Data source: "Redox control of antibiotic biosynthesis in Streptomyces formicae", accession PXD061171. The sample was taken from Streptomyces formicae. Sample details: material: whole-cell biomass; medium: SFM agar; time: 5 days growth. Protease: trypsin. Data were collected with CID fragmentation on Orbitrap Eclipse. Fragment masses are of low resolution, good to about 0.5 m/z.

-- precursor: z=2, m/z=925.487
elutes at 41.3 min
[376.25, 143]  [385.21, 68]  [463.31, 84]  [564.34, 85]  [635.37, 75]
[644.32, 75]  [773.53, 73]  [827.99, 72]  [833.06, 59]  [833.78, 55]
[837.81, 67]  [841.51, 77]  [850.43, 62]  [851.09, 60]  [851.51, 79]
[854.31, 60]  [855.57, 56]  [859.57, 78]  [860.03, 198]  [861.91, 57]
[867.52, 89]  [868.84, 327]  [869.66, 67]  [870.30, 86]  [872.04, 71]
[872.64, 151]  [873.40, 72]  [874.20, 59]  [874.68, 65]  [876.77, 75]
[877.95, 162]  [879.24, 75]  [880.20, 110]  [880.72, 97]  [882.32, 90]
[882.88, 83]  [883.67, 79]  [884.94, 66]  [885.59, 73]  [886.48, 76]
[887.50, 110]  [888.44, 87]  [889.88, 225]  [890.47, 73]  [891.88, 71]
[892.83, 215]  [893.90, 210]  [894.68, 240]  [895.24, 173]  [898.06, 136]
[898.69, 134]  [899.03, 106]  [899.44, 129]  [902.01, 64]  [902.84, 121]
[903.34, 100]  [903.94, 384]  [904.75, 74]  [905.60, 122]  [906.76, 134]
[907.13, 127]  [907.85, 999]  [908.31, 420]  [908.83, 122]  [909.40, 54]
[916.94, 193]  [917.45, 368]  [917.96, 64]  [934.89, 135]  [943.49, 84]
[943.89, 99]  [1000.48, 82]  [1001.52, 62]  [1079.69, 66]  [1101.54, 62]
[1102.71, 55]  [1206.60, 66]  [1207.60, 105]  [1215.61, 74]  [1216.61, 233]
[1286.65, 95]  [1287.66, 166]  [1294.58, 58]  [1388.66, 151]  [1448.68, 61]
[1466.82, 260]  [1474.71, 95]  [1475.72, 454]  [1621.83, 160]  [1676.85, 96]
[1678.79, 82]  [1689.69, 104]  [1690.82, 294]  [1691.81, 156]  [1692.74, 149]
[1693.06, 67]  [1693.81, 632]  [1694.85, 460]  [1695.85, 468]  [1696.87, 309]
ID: (tmtpro)-ASTANTNNGASTAPLR 90%
Modifications: a TMTpro tag on the N-terminus
Molecular formula: C69[13C]7H129N23[15N]2O28
Monoisotopic mass: 1848.9614 Da
Backbone bonds with an ion: 9 of 15
Precursor neutral mass: 1848.959 Da
Cleavage: one end was not made by the enzyme
Order not shown by the fragments: N8-A10, S11-A13, P14-R16
Fragment matches: 376.25 -> b1 | 385.21 -> y3 | 463.31 -> b2 | 564.34 -> b3 | 635.37 -> b4 | 644.32 -> y6 | 850.43 -> b6 | 886.48 -> y9 | 917.45 -> precursor-NH3(2+) | 1000.48 -> y10 | 1001.52 -> y10 iso1 | 1101.54 -> y11 | 1206.60 -> b10 | 1215.61 -> y12 | 1286.65 -> y13 | 1448.68 -> b13-NH3 | 1474.71 -> y15